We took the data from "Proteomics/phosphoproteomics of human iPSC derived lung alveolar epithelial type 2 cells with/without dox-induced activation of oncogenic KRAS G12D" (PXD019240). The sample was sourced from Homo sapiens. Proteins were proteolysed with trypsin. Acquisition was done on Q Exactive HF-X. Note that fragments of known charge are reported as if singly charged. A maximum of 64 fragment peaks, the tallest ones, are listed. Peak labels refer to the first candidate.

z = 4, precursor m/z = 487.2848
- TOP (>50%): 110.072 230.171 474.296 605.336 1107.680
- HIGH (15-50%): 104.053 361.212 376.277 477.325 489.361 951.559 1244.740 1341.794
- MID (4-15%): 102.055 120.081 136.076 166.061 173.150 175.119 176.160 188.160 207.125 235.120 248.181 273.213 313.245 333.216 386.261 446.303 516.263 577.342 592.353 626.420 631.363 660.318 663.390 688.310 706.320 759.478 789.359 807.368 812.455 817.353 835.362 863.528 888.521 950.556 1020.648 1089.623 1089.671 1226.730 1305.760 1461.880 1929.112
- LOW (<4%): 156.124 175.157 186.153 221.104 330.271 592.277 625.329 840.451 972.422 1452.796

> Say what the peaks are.
376.28 (y1 +K[TMT6plex]); 477.33 (y2 +T); 592.35 (y3 +D); 663.39 (y4 +A); 1020.65 (y5 +K[TMT6plex]); 1107.68 (y6 +S); 1244.74 (y7 +H); 1341.79 (y8 +P); 361.21 (b1 +[TMT6plex]-M); 474.30 (b2 +L); 605.34 (b3 +M); 1089.67 (y6-H2O); 1226.73 (y7-H2O); 333.22 (a1); 446.30 (a2); 577.34 (a3); 207.13 (internal PH-CO); 235.12 (internal PH); 631.36 (internal SK[TMT6plex]AD); 104.05 (M immonium); 110.07 (H immonium); 230.17 (whole tag)

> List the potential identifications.
[TMT6plex]-MLMPHSK[TMT6plex]ADTK[TMT6plex]
Confidence: 99%

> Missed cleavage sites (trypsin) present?
1 (after K7).

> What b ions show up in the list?
b1, b2 and b3.

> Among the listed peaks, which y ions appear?
y1, y2, y3, y4, y5, y6, y7 and y8.

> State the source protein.
Ribosome biogenesis protein BRX1 homolog (BRIX1, Q8TDN6), residues 83 to 93.